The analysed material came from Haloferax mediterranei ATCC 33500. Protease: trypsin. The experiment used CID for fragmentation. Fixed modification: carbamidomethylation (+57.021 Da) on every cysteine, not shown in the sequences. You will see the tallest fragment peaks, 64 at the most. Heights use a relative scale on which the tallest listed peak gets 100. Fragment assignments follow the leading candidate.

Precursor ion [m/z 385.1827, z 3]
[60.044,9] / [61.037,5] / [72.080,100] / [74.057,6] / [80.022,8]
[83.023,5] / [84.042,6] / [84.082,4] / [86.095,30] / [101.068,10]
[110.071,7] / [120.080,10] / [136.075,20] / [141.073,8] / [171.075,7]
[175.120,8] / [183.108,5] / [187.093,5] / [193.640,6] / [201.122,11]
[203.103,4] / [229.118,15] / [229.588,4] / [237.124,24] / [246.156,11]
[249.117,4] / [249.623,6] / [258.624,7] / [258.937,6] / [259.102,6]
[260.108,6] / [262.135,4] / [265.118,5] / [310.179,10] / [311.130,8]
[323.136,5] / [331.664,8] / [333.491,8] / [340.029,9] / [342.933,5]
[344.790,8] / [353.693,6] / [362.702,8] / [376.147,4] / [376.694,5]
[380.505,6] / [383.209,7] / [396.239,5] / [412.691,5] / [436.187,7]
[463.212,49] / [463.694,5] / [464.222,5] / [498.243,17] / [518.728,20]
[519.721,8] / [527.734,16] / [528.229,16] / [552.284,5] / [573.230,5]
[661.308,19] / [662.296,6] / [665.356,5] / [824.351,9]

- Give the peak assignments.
  72.080 [immonium V], 110.071 [immonium H], 136.075 [immonium Y], 175.120 [y1], 201.122 [a2], 229.118 [b2], 237.124 [int. TY-CO], 246.156 [y2], 249.623 [y4++], 265.118 [int. TY], 412.691 [y6++], 463.212 [y7++], 498.243 [y4], 518.728 [y8-H2O++], 527.734 [y8++], 661.308 [y5]

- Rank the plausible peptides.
  VETYYDHAR (99%)

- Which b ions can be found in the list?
  b2.